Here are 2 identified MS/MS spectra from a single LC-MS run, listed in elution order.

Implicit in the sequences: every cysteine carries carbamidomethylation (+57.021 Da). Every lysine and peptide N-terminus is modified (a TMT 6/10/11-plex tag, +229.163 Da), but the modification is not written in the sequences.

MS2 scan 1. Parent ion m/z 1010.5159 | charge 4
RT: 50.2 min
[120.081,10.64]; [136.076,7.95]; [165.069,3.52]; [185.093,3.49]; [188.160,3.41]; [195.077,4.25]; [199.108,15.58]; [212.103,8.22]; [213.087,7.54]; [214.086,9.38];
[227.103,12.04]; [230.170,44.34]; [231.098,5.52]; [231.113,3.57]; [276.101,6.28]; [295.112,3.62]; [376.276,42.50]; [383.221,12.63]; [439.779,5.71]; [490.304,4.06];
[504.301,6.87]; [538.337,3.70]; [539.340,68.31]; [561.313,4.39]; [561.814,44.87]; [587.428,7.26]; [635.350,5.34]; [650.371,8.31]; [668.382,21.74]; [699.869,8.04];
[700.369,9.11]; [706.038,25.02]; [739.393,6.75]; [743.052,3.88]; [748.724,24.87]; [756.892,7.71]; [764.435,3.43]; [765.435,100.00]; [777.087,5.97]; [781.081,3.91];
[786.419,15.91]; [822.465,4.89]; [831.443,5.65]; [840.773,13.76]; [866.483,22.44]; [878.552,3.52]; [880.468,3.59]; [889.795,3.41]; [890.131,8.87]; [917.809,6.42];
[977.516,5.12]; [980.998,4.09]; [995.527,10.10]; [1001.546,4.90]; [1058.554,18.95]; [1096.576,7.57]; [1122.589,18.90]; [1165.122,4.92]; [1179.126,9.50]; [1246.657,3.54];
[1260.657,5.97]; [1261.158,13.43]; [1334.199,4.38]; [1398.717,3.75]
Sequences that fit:
  KYQEDFENMKDQIYFM[Oxidation]QTETPEYK isolated at M+1 | 99%
Peak assignments:
* 120.08 = imm(F)
* 136.08 = imm(Y)
* 199.11 = int(TP)
* 213.09 = int(TE-H2O)
* 227.10 = int(PE)
* 230.17 = intact tag
* 231.10 = int(TE)
* 276.10 = int(M[Oxidation]Q)
* 295.11 = int(FM[Oxidation])
* 376.28 = y1+
* 383.22 = y4++
* 439.78 = b3++
* 504.30 = b4++
* 539.34 = y2+
* 561.81 = b5++
* 587.43 = b1+
* 635.35 = b6++
* 650.37 = y3-H2O+
* 668.38 = y3+
* 699.87 = b7++
* 700.37 = b7++ iso1
* 706.04 = b11+++
* 748.72 = b12+++
* 756.89 = b8++
* 765.44 = y4+
* 786.42 = b13+++
* 840.77 = b14+++
* 866.48 = y5+
* 878.55 = b3+
* 889.80 = b15+++
* 890.13 = b15+++ iso1
* 977.52 = y6-H2O+
* 995.53 = y6+
* 1058.55 = b11++
* 1096.58 = y7+
* 1122.59 = b12++
* 1179.13 = b13++
* 1260.66 = b14++
* 1261.16 = b14++ iso1
* 1334.20 = b15++

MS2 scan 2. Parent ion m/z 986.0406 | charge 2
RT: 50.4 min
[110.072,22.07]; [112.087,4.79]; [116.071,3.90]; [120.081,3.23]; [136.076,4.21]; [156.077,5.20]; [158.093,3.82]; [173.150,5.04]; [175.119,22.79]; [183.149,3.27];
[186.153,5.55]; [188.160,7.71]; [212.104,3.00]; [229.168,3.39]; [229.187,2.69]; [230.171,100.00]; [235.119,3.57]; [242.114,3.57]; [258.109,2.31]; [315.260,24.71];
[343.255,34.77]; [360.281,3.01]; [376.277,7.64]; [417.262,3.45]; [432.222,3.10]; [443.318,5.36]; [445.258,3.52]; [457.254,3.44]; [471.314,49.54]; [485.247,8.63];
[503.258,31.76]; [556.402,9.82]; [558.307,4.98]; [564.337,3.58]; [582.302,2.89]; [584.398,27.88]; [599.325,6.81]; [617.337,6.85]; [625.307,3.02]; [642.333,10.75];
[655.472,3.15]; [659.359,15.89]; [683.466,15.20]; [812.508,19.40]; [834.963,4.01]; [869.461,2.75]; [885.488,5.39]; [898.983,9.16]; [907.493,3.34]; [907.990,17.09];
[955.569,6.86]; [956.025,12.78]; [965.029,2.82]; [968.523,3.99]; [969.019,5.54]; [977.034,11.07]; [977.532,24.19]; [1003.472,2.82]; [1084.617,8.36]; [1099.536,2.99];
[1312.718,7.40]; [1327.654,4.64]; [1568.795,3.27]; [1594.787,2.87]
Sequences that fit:
  IQLVEE[Methyl]ELDRAQER | 85%
Peak assignments:
* 112.09 = imm(R-NH3)
* 158.09 = y1-NH3+
* 175.12 = y1+
* 230.17 = intact tag
* 258.11 = int(QE)
* 315.26 = a1+
* 343.26 = b1+
* 432.22 = y3+
* 443.32 = a2+
* 471.31 = b2+
* 485.25 = y4-H2O+
* 503.26 = y4+
* 556.40 = a3+
* 584.40 = b3+
* 642.33 = y5-NH3+
* 655.47 = a4+
* 659.36 = y5+
* 683.47 = b4+
* 812.51 = b5+
* 869.46 = y7-H2O+
* 898.98 = b13++
* 955.57 = b6+
* 977.03 = p-H2O++
* 977.53 = p-NH3++
* 1084.62 = b7+
* 1312.72 = b9+

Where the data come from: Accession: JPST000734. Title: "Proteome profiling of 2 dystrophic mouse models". The sample was obtained from Mus musculus. Muscle cryosections lysed in SDS, filter-aided digestion with trypsin, TMT10plex labelling, IPG-IEF pH 3.7-4.9 peptide fractionation; nanoLC C18 with DMSO/formic acid gradient, Q Exactive data-dependent top-5 HCD. The sample: strain: C57BL/6 background; material: tibialis anterior muscle; health: mixed: healthy and Duchenne muscular dystrophy models; time: 16 weeks of age; multiplexed genotypes: wild type, mdx, mdx52 (3 mice each); fraction: IEF fraction 45. Protease: trypsin. Instrument: Q Exactive (fragmentation by HCD).